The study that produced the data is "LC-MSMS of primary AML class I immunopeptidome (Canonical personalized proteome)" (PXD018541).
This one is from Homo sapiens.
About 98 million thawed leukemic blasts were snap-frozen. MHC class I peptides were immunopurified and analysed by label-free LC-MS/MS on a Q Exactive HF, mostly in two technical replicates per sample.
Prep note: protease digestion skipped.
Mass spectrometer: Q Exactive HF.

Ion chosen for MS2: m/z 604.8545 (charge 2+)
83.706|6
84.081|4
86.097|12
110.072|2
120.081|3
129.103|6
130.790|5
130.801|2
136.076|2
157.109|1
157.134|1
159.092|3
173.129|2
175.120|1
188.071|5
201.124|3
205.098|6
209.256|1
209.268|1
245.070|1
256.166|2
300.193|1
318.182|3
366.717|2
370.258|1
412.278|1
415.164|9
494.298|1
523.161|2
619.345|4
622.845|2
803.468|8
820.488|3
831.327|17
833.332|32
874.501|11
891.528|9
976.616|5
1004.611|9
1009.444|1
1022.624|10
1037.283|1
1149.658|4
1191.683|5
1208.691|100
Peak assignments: imm. L/I 86.097 | b8-NH3 874.501 | b8 891.528 | b9 1004.611 | b7-NH3 803.468 | y1 205.098 | a9 976.616 | b5-NH3 619.345 | imm. W 159.092 | y2 318.182 | b7 820.488 | imm. H 110.072 | b6-NH3++ 366.717 | LAA internal 256.166 | b9-NH3++ 494.298 | b3 412.278
Peptide call: RVRSHLAALW
Reliability: 90%
Calculated monoisotopic mass: 1207.6938 Da; Precursor mass error: +0.5 ppm; Intensity explained: 26%; Bond coverage: 4 of 9; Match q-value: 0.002; From protein: Basigin (BSG, P35613); Species: Homo sapiens; Residues whose order the peaks leave open: R1-R3, S4-A7